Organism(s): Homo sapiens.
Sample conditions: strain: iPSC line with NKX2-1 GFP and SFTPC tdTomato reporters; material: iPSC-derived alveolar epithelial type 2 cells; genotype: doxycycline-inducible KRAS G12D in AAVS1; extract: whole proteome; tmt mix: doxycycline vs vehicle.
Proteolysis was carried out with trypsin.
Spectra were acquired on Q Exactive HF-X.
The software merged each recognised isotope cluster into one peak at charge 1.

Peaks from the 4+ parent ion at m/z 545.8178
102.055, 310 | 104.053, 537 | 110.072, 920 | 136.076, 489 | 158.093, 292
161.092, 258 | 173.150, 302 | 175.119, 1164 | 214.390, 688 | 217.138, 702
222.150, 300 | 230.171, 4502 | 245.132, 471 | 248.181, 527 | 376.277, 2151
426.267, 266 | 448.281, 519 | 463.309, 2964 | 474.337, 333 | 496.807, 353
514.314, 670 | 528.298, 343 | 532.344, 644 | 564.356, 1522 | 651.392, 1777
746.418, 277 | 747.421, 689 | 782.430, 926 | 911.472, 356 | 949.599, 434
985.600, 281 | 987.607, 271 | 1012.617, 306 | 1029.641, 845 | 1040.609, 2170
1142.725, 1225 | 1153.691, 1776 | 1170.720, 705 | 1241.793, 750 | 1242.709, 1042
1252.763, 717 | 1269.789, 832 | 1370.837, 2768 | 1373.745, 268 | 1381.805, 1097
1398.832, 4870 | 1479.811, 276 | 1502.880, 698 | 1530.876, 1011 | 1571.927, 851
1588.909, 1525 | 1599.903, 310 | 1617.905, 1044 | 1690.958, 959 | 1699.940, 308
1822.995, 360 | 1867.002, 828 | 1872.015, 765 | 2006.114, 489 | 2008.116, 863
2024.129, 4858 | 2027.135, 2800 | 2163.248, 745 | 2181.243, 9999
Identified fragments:
b(8): 1398.83
tag ion: 230.17
y(2): 463.31
a(8): 1370.84
b(5)-NH3: 1040.61
y(1): 376.28
y(4): 651.39
b(6)-NH3: 1153.69
y(3): 564.36
a(6): 1142.73
b(8)-NH3: 1381.81
y(5): 782.43
b(7): 1269.79
a(7): 1241.79
b(7)-NH3: 1252.76
b(6): 1170.72
imm M: 104.05
y(6): 911.47
imm E: 102.06
b(11)-H2O: 1699.94
b(2)++: 222.15
b(2)-NH3: 426.27
Leading candidate: [TMT6plex]-GRPC[Carbamidomethyl]K[TMT6plex]IVEMSTSK[TMT6plex]
Conf.: 0.99
Theoretical neutral mass: 2179.2426 Da; Bond coverage: 8 of 12; Precursor neutral mass: 2179.242 Da; Residues whose order the peaks leave open: G1-R2, P3-I6